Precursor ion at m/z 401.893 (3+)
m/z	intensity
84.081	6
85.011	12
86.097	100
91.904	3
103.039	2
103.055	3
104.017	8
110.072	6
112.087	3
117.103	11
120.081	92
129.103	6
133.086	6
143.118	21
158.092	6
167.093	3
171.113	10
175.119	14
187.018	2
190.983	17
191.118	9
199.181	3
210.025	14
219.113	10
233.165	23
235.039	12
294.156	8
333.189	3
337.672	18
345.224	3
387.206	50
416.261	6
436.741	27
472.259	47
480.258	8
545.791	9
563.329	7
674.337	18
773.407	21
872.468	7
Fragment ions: 175.12: y1 +R | 333.19: y3 +AS | 480.26: y4 +F | 674.34: y5 +H[Carbamidomethyl] | 337.67: y5++ | 773.41: y6 +V | 387.21: y6++ | 872.47: y7 +V | 436.74: y7++ | 472.26: y8++ +A | 545.79: y9++ +F | 158.09: y1-NH3 | 233.17: a2 | 143.12: int AV-CO | 171.11: int AV | 191.12: int FA-CO | 219.11: int FA | 294.16: int VH[Carbamidomethyl] | 86.10: immonium L/I | 110.07: immonium H | 112.09: immonium R-NH3 | 120.08: immonium F
Match: LFAVVH[Carbamidomethyl]FASR (prob. 90%)
Intensity explained: 80%
Cleavages seen: 8 of 9
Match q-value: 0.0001
Taxon: Homo sapiens
Stretches of unproven order: A8-S9

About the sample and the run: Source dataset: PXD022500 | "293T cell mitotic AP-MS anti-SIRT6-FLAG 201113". The sample was prepared from Homo sapiens. Recorded for this sample: strain: HEK293T; material: cells; treatment: paclitaxel (mitotic arrest); time: mitosis; medium: DMEM with 10% fetal bovine serum; extract: anti-FLAG immunoprecipitation, in-gel digest. Protease: trypsin. Spectra were acquired by HCD fragmentation; the instrument was Q Exactive HF.